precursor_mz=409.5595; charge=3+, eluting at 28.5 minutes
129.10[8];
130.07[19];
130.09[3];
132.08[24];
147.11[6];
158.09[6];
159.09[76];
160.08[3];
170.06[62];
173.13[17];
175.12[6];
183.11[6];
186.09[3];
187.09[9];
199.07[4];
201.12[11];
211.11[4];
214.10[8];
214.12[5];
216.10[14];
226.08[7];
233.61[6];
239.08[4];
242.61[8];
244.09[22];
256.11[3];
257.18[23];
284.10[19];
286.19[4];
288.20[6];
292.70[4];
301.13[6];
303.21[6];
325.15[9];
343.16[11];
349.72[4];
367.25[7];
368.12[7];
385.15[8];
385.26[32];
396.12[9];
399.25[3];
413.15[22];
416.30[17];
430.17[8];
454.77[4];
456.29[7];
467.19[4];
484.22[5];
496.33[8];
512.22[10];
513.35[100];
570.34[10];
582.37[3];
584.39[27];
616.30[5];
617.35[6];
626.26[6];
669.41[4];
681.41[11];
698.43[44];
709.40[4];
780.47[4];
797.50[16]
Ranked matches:
1) WNEVNAPLRK 0.99
Modified residues: none; Elemental formula: C55H87N17O15; Calculated monoisotopic mass: 1225.6568 Da; Mass error: -0.1 ppm; Share of listed intensity explained: 63%; Backbone bonds with an ion: 8 of 9; Protein: Enoyl-[acyl-carrier-protein] reductase [NADH] (fabI, A0AA86AJH2); Protein positions: 207-216; Observed mass: 1225.657 Da; Order not fixed by the main ion series: W1-N2
Explained peaks:
129.10[8] [y1-H2O];
130.07[19] [?];
130.09[3] [y1-NH3];
132.08[24] [?];
147.11[6] [y1];
158.09[6] [internal NA-CO];
159.09[76] [immonium W];
160.08[3] [?];
170.06[62] [?];
173.13[17] [?];
175.12[6] [?];
183.11[6] [?];
186.09[3] [internal NA];
187.09[9] [?];
199.07[4] [?];
201.12[11] [?];
211.11[4] [?];
214.10[8] [?];
214.12[5] [internal VN];
216.10[14] [internal NE-CO];
226.08[7] [internal NE-H2O];
233.61[6] [?];
239.08[4] [?];
242.61[8] [?];
244.09[22] [internal NE];
256.11[3] [?];
257.18[23] [y4++];
284.10[19] [b2-NH3];
286.19[4] [y2-NH3];
288.20[6] [?];
292.70[4] [y5++];
301.13[6] [b2];
303.21[6] [y2];
325.15[9] [internal NEV-H2O];
343.16[11] [internal NEV];
349.72[4] [y6++];
367.25[7] [internal PLR];
368.12[7] [?];
385.15[8] [?];
385.26[32] [?];
396.12[9] [?];
399.25[3] [y7++];
413.15[22] [b3-NH3];
416.30[17] [y3];
430.17[8] [b3];
454.77[4] [y8-H2O++];
456.29[7] [?];
467.19[4] [?];
484.22[5] [?];
496.33[8] [y4-NH3];
512.22[10] [b4-NH3];
513.35[100] [y4];
570.34[10] [?];
582.37[3] [?];
584.39[27] [y5];
616.30[5] [?];
617.35[6] [?];
626.26[6] [b5-NH3];
669.41[4] [?];
681.41[11] [y6-NH3];
698.43[44] [y6];
709.40[4] [?];
780.47[4] [y7-NH3];
797.50[16] [y7]

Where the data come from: Species listed for the study: Sulfurospirillum multivorans and Sulfurospirillum cavolei NBRC 109482. The sample: material: cells; extract: crude extract, short SDS gel cleanup. The protease here was trypsin. Instrument used: Orbitrap Fusion. Fragmentation used: HCD.